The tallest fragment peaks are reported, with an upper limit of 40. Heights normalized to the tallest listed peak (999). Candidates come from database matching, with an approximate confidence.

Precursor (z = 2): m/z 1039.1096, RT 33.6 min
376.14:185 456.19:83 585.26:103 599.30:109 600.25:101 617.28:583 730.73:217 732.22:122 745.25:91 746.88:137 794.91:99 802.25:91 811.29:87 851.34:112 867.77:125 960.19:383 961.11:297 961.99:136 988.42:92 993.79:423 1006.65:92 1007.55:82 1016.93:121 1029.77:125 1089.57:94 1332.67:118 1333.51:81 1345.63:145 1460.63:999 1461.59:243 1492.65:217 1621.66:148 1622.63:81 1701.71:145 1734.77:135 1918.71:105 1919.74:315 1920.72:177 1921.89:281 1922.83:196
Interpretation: [+229.1629]-LIEC[+57.0215]GWK[+229.1629]DQLK[+229.1629], probability 0.99
Mods: a TMT 6/10/11-plex tag on the N-terminus, carbamidomethylation on C4, a TMT 6/10/11-plex tag on K7 and a TMT 6/10/11-plex tag on K11; Chemical formula: C86[13C]12H160N19[15N]3O24S; Mass error: +1.7 ppm; Intensity explained: 64%; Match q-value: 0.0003; Source protein: Transcription and mRNA export factor ENY2 (ENY2, Q9NPA8); Organism: Homo sapiens; Measured neutral mass: 2076.205 Da; Residues whose order the peaks leave open: none
Marked peaks: y1 376.14, y3 617.28, y4 732.22, y5 1089.57, y7 1332.67, y8 1492.65, y8 2+ 746.88, y9 1621.66, y9 2+ 811.29, y10 1734.77, y10 2+ 867.77, b2 456.19, b3 585.26, b4 745.25, b5 802.25, b6 988.42, b7 1345.63, b8 1460.63, b8 2+ 730.73, b9 2+ 794.91, b10 1701.71, b10 2+ 851.34, y3-H2O 599.30, p-H2O 2+ 1029.77, y7 M+1 1333.51, b8 M+1 1461.59, y9 M+1 1622.63

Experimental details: organism=Homo sapiens. The sample: material: cultured cells (cell lysate); medium: RPMI with 10% FBS. The protease here was trypsin. The instrument was Orbitrap Fusion Lumos, and the fragmentation method was CID. Low-resolution MS/MS; allow 0.5 m/z on fragment masses.